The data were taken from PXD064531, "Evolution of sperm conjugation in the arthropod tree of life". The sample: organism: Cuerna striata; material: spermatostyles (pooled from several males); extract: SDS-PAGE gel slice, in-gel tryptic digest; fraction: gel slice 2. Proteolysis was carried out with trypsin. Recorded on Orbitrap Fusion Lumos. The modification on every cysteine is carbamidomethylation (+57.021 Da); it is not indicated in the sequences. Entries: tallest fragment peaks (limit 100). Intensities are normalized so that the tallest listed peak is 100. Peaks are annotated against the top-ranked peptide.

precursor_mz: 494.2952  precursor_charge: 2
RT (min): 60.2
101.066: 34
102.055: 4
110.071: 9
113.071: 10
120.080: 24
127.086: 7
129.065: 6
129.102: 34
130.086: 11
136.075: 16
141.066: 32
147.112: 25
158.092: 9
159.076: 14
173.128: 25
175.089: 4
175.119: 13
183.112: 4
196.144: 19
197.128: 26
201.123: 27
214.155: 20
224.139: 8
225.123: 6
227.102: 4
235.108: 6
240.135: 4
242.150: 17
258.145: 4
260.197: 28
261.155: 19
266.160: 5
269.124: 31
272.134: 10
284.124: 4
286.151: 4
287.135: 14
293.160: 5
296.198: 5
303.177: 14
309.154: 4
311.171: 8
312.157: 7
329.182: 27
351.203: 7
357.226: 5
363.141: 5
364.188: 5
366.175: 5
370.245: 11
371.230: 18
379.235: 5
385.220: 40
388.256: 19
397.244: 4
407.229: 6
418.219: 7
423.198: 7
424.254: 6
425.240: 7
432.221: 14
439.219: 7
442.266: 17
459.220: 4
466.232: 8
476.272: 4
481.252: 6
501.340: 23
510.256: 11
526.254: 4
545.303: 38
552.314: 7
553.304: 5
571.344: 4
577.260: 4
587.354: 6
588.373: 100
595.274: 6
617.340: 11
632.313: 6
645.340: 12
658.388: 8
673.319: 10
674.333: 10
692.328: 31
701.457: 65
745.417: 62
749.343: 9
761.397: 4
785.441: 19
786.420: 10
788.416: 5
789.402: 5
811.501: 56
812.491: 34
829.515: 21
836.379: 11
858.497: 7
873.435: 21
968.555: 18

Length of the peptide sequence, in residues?
9 residues.

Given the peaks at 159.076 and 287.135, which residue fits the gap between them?
The gap equals 128.059 and corresponds to glutamine (Q), which has a residue mass of 128.059.

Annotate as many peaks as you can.
m/z 147.112: y(1)+ +K
m/z 260.197: y(2)+ +L
m/z 388.256: y(3)+ +Q
m/z 501.340: y(4)+ +L
m/z 588.373: y(5)+ +S
m/z 701.457: y(6)+ +I
m/z 829.515: y(7)+ +Q
m/z 159.076: b(2)+ +GT
m/z 287.135: b(3)+ +Q
m/z 129.102: y(1)-H2O+
m/z 130.086: y(1)-NH3+
m/z 370.245: y(3)-H2O+
m/z 371.230: y(3)-NH3+
m/z 571.344: y(5)-NH3+
m/z 811.501: y(7)-H2O+
m/z 812.491: y(7)-NH3+
m/z 141.066: b(2)-H2O+
m/z 269.124: b(3)-H2O+
m/z 311.171: int QIS-H2O
m/z 329.182: int QIS
m/z 442.266: int QISL

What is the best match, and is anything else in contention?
{"GTQISLQLK": "firm"}
Further peaks fit a co-eluting peptide: DRLPYSGPEDGFK (3+, m/z 494.24): b(2)+ 272.134, y(3)+ 351.203, b(3)+ 385.220, y(4)+ 466.232, y(5)+ 595.274, b(5)+ 645.340, y(6)+ 692.328, y(7)+ 749.343, y(8)+ 836.379